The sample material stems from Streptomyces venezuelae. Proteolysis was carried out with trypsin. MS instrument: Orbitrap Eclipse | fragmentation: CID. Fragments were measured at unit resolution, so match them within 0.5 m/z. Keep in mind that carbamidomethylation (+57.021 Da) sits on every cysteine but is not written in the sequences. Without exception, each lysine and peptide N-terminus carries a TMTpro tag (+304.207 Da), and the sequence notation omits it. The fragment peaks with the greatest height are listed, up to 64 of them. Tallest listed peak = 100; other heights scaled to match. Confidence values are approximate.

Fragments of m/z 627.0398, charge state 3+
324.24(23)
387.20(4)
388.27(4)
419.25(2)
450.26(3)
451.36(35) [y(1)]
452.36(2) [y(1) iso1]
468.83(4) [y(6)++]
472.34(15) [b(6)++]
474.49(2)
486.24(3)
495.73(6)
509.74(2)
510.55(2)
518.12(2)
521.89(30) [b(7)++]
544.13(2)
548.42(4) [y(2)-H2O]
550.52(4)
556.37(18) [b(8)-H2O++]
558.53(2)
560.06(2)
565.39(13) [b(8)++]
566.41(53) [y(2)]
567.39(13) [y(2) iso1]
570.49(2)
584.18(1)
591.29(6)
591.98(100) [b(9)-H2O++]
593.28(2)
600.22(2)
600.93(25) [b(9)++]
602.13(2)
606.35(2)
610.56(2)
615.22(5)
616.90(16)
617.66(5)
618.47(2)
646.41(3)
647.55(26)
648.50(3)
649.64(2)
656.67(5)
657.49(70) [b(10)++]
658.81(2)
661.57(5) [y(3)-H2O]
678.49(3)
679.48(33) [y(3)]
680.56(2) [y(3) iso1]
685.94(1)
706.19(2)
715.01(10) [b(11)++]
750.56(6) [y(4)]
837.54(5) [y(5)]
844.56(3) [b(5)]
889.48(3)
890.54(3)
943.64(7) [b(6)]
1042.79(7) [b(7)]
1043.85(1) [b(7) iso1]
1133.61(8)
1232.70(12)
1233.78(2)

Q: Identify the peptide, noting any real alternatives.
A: DLDPVVVSALDK
ID confidence: 99%